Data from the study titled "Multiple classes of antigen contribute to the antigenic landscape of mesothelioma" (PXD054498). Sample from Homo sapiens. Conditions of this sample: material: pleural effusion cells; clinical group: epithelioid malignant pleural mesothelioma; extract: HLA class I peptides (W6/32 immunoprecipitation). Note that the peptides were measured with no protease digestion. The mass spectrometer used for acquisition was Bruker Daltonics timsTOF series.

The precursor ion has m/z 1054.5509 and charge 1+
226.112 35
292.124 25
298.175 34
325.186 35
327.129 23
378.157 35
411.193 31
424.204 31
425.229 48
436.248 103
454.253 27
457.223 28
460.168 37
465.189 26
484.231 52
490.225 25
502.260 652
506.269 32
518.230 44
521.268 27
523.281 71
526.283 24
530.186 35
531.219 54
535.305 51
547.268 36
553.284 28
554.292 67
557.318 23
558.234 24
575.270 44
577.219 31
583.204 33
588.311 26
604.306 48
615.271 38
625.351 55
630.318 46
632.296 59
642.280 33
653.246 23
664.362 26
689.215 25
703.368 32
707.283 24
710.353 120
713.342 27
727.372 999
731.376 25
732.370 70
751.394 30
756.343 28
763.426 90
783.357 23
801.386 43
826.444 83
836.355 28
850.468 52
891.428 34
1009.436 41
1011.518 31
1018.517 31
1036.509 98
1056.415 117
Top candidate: VEVPQPLSW (prob. 99%)
Modified residues: none; Molecular formula: C50H75N11O14; Error: -5.6 ppm; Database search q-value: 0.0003
Ion assignments: {"727.372": "y6", "502.260": "y4", "710.353": "y6-NH3", "436.248": "int PQPL", "1036.509": "p-H2O", "763.426": "b7", "826.444": "y7", "523.281": "int PQPLS", "484.231": "y4-H2O", "850.468": "b8", "425.229": "b4", "630.318": "y5", "325.186": "int VPQ", "226.112": "int PQ", "298.175": "int PLS", "553.284": "b5", "292.124": "y2"}